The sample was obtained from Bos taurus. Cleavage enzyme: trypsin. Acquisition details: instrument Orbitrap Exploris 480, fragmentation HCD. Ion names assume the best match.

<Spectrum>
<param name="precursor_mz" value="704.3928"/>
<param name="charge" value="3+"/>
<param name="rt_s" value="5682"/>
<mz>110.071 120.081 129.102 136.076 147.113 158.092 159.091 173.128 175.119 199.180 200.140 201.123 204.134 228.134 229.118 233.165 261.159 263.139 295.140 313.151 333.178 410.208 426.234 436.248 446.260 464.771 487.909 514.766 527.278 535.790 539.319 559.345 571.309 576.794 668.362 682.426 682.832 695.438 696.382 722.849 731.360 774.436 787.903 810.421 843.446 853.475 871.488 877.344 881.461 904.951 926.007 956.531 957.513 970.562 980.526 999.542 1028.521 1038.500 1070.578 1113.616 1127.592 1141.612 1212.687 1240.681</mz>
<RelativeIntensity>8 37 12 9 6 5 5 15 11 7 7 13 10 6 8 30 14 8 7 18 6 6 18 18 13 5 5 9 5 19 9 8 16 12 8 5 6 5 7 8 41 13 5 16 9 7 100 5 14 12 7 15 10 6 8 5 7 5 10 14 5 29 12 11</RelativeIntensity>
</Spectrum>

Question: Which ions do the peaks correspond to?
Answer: 120.08 (Imm-F), 129.10 (y1-H2O), 147.11 (y1), 200.14 (internal LN-CO), 204.13 (y2), 228.13 (internal LN), 233.17 (a2), 261.16 (b2), 295.14 (internal PSQ-H2O), 313.15 (internal PSQ), 333.18 (y3), 426.23 (internal PSQI), 436.25 (y8 2+), 446.26 (y4), 527.28 (b10-NH3 2+), 535.79 (b10 2+), 539.32 (internal PSQIL), 559.35 (y5), 571.31 (b11 2+), 668.36 (internal PSQILE), 774.44 (y7), 843.45 (b8), 853.48 (y8-H2O), 871.49 (y8), 926.01 (y18 2+), 956.53 (b9), 970.56 (y9), 999.54 (y19 2+), 1070.58 (b10), 1113.62 (a11), 1141.61 (b11), 1212.69 (a12), 1240.68 (b12)

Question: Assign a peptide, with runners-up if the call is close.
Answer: IFNGRPTGLNAVPSQILEGK (0.99)

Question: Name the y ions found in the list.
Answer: y1, y2, y3, y4, y5, y7, y8, y9, y18 and y19.

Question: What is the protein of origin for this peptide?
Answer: Integrin alpha-V (ITGAV, P80746), residues 405 to 424; the same sequence is also encoded elsewhere (other genes: 1).

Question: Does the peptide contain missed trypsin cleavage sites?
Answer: No missed sites.